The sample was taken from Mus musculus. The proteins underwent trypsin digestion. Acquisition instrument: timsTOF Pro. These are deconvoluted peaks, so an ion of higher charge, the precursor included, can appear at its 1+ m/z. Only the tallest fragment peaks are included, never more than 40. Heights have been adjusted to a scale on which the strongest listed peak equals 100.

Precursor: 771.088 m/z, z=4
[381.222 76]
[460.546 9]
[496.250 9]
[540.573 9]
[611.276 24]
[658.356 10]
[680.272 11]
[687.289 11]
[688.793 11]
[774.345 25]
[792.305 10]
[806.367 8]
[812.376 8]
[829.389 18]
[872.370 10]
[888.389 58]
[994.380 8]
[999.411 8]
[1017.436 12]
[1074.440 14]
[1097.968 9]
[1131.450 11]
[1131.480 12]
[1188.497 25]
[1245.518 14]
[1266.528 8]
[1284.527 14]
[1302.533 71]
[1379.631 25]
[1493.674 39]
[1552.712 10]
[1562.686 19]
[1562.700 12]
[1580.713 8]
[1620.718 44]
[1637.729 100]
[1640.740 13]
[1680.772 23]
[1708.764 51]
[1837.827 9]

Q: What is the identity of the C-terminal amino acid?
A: Lysine (K)

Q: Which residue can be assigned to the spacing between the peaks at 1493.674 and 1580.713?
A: The match is serine (S): gap 87.039, residue mass 87.032.

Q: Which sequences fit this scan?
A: LKTENAGDQHGGGGGGGSGAAGGGGGENYDDPHK
ID confidence: confident, 99%
Next best: -

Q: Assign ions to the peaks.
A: 1637.729 [b19]; 381.222 [y3]; 1302.533 [y13]; 888.389 [y7]; 1708.764 [b20]; 1620.718 [b19-NH3]; 1493.674 [b17]; 774.345 [y6]; 1188.497 [y11]; 1379.631 [b15]; 611.276 [y5]; 1680.772 [a20]; 829.389 [b8]; 1245.518 [y12]; 1284.527 [y13-H2O]; 1074.440 [y9]; 1017.436 [y8]; 1562.700 [b18-H2O]; 1131.480 [y10]; 687.289 [y14++]; 1552.712 [a18]; 496.250 [y4]; 460.546 [b15+++]; 999.411 [y8-H2O]; 812.376 [b8-NH3]; 1580.713 [b18]

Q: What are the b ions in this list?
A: b8, b15, b17, b18, b19 and b20.